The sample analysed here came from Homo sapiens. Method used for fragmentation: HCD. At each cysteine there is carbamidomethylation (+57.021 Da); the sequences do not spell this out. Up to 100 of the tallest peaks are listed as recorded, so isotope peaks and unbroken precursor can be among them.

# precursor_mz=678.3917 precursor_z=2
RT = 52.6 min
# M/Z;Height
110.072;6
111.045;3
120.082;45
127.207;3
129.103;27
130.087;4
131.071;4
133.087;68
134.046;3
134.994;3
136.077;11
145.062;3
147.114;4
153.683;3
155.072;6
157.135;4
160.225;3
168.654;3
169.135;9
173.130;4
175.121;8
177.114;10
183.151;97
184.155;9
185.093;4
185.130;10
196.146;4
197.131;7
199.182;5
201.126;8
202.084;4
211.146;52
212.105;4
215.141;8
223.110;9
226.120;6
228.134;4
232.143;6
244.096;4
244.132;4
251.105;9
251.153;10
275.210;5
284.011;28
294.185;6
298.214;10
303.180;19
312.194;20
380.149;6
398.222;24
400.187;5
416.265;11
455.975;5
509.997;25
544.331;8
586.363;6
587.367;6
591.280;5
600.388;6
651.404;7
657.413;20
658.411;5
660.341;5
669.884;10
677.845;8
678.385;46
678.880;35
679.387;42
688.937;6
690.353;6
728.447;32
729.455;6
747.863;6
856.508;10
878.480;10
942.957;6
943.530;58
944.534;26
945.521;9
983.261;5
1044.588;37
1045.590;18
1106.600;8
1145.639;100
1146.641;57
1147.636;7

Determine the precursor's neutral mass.
Using (m/z − 1.00728) × 2, the mass is 1354.769 Da.

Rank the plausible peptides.
PITTSQALQIAGR
Match confidence: high, 99%

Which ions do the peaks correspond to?
157.135 internal-AL-CO, 175.121 y1, 183.151 a2, 184.155 a2 13C, 185.130 internal-AL, 197.131 internal-IT-H2O, 211.146 b2, 215.141 internal-IT, 232.143 y2, 294.185 b3-H2O, 303.180 y3, 312.194 b3, 416.265 y4, 657.413 y6, 658.411 y6 13C, 669.884 parent-NH3++, 728.447 y7, 729.455 y7 13C, 856.508 y8, 1044.588 y10, 1045.590 y10 13C, 1145.639 y11, 1146.641 y11 13C, 1147.636 y11 13C2

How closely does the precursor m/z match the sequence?
That is an error of +8.8 ppm, since the calculated m/z is 678.3857.

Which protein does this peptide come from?
ATP-dependent RNA helicase SUPV3L1, mitochondrial (SUPV3L1, Q8IYB8), residues 458 to 470.